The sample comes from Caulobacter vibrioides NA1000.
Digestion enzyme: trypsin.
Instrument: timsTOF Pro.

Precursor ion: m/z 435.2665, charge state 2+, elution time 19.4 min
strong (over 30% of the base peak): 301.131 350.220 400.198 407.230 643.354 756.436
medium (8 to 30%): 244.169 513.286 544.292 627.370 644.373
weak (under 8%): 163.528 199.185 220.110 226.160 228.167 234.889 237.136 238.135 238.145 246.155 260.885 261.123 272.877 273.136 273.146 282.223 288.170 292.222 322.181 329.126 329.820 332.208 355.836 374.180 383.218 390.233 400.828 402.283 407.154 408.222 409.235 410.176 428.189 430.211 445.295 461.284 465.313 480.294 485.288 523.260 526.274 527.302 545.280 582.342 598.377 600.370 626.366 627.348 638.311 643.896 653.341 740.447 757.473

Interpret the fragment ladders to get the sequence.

With m/z 435.2665 and charge 2+, the precursor has a neutral mass of 868.518 Da.

Series: y; read from: C-terminus; start: water plus a proton (19.018):
y2 244.169: +225.151 = possibly K + P (order not shown)
y3 407.230: +163.061 = Y
y4 544.292: +137.062 = H
y5 643.354: +99.062 = V
y6 756.436: +113.082 = L/I
Beyond the last y ion, up to the whole peptide (MH+): 113.09 = L/I

Partial sequence: LLVHY<gap 225.151>. Any L could be I.

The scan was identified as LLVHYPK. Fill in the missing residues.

PK accounts for the 225.151 gap (calc. 225.148).
The whole peptide comes to 868.517 Da, against 868.518 measured.

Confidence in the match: 0.98
Fragment assignments:
237.136  internal VH
244.169  y2
261.123  internal YP
273.136  internal HY-CO
301.131  internal HY
322.181  y5²⁺
350.220  internal LVH
400.198  internal VHY
407.230  y3
445.295  b4-H2O
526.274  y4-H2O
544.292  y4
626.366  b5
643.354  y5
756.436  y6